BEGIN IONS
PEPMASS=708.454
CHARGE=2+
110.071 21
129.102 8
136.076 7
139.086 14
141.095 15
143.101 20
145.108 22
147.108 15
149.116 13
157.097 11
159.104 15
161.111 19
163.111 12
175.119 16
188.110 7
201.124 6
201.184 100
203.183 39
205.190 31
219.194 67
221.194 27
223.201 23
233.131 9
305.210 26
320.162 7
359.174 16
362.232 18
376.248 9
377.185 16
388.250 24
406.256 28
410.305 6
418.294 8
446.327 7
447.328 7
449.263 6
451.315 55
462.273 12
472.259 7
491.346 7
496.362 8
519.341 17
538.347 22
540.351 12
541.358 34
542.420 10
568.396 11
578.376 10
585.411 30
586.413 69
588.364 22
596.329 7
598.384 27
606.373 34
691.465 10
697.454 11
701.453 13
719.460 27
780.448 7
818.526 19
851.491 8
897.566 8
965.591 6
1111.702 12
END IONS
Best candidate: (itraq8)-TLSLVFK(itraq8)
Match confidence: very high
Formula: C53[13C]14H114N14[15N]2O16 | Explained intensity: 26% | Bonds covered: 6 of 6 | Organism: Phaeodactylum tricornutum | Precursor neutral mass: 1414.893 Da | Order taken from the database: none
Peak identities: 305.21: cleaved tag; 406.26: b1+; 451.32: y1+; 491.35: a2+; 519.34: b2+; 578.38: a3+; 588.36: b3-H2O+; 598.38: y2+; 606.37: b3+; 691.47: a4+; 697.45: y3+; 701.45: b4-H2O+; 719.46: b4+; 818.53: b5+; 897.57: y5+; 965.59: b6+

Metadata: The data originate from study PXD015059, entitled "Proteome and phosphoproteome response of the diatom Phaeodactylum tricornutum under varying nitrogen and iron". The sample was obtained from Phaeodactylum tricornutum. Experimental condition: material: cells. Digestion protease: trypsin. Which instrument? LTQ Orbitrap Velos.